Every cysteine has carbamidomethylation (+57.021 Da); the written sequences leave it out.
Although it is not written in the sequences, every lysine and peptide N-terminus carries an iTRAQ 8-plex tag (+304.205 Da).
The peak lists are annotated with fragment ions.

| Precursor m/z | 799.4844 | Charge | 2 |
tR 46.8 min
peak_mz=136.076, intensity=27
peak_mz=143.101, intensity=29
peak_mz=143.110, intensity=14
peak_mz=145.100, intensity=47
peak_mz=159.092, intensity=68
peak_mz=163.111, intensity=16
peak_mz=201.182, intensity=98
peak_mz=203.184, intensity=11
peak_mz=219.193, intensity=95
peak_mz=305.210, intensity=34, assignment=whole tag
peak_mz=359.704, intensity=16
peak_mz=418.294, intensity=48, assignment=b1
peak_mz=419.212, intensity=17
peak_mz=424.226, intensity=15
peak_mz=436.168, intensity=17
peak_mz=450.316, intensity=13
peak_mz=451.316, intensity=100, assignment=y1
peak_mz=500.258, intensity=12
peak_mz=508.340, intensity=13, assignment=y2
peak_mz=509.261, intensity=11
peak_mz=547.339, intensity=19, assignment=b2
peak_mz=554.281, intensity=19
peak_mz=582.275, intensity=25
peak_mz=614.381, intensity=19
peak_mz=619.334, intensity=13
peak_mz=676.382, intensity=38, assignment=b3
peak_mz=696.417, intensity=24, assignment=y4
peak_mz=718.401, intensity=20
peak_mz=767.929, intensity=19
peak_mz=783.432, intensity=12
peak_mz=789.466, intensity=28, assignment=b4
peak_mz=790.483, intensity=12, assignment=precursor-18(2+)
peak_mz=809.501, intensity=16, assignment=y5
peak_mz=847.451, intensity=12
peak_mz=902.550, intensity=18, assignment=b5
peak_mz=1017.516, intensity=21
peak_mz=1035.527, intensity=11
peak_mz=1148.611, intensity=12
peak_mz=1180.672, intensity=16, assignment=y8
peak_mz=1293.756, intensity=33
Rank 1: IEEIISTGK
Probability correct: 99%
Modifications: only the fixed ones
Elemental formula: C57[13C]14H124N16[15N]2O22
Explained intensity: 34%
Bond coverage: 7 of 8
Protein's organism: Penaeus vannamei
Observed mass: 1596.954 Da

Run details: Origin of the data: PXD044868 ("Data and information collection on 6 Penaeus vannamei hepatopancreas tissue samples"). The sample material stems from Penaeus vannamei. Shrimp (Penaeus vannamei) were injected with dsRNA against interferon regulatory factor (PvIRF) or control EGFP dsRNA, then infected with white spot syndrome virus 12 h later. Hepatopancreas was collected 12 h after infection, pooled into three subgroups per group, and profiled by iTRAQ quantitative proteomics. Sample details: material: hepatopancreas; treatment: white spot syndrome virus infection; time: 12 h post infection. Protease for the digest: trypsin. Mass spectrometer used: Q Exactive HF.